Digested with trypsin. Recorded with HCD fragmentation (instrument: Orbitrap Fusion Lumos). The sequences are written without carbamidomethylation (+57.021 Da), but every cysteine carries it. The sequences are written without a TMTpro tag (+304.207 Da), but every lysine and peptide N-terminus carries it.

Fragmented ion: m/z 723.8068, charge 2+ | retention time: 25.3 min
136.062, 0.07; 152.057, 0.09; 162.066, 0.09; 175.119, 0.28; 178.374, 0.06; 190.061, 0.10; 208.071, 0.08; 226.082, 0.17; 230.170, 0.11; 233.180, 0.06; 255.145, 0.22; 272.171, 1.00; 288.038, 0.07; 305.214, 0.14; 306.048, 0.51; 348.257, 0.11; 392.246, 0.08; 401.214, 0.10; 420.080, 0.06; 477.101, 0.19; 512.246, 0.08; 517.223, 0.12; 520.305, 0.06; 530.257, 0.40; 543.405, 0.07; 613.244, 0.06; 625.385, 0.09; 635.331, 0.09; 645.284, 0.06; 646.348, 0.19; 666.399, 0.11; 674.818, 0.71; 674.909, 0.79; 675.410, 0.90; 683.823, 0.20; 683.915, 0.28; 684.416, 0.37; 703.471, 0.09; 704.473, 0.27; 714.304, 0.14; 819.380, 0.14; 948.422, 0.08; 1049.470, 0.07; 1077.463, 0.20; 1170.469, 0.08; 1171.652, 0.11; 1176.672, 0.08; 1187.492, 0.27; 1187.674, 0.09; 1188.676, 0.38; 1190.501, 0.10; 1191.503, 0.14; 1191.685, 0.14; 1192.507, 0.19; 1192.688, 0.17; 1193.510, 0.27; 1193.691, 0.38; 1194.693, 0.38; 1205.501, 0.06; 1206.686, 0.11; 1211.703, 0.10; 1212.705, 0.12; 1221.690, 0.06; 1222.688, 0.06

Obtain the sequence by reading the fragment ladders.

Neutral precursor mass: 1445.599 Da, from m/z 723.8068 at charge 2+.

Stepping through the y ions from the C-terminus, beginning from water plus a proton (19.018):
y1 175.119: +156.101 = R
y2 272.171: +97.052 = P
y3 401.214: +129.043 = E
y4 530.257: +129.043 = E
y5 645.284: +115.027 = D
From the final y ion to the full peptide (MH+): 801.32 = a gap, not read here

From a start of one proton (1.007), the b ions read from the N-terminal end:
b1 392.246: +391.239 = S with the terminal +304.21
b2 520.305: +128.059 = Q
b3 635.331: +115.026 = D

b 635.331 plus y 645.284 differs from the neutral mass plus two protons by 167.00 = S(+79.97)

Matched peptide: SQDS[+79.9663]DEEPR. Calculated mass: 1445.600 Da.

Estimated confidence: very strong, 99%
Peak assignments:
y1: 175.119
y2: 272.171
y3: 401.214
y4: 530.257
y5: 645.284
b1: 392.246
b2: 520.305
b3: 635.331
y2-NH3: 255.145
y4-H2O: 512.246
y6-H3PO4: 714.304
b5-H3PO4: 819.380
b6-H3PO4: 948.422
b7-H3PO4: 1077.463
p-H3PO4^2: 674.818
whole tag: 305.214